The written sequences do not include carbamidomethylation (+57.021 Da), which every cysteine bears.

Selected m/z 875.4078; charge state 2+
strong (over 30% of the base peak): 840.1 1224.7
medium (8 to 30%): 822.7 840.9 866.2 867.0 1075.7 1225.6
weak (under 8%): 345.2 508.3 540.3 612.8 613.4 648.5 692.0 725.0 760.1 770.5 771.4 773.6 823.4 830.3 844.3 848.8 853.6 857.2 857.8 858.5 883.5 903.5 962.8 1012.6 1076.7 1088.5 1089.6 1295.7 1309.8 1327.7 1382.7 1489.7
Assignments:
508.3 b5-H2O
540.3 y4
612.8 y10^2
648.5 y11^2
692.0 y12^2
770.5 y6
773.6 y13^2
866.2 p-H2O^2
883.5 y7
1012.6 y8
1224.7 y10
1225.6 y10 13C
1295.7 y11
1382.7 y12
ID: GFYSAPDEITEDLHR, confident, 99%
Modifications: none | Chemical formula: C77H112N20O27 | Error: +0.3 ppm | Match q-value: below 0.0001 | Measured neutral mass: 1748.801 Da | Stretches of unproven order: G1-F2, P6-D7, T10-E11, D12-R15

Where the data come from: Biological source: Eubacterium limosum. Sample conditions: strain: ATCC 8486; material: cells; medium: defined medium with 50 mM proline betaine; treatment: growth substrate proline betaine. Enzymatic digestion was performed using trypsin. Mass spectrometer: Orbitrap Fusion. Fragment masses are of low resolution, good to about 0.5 m/z.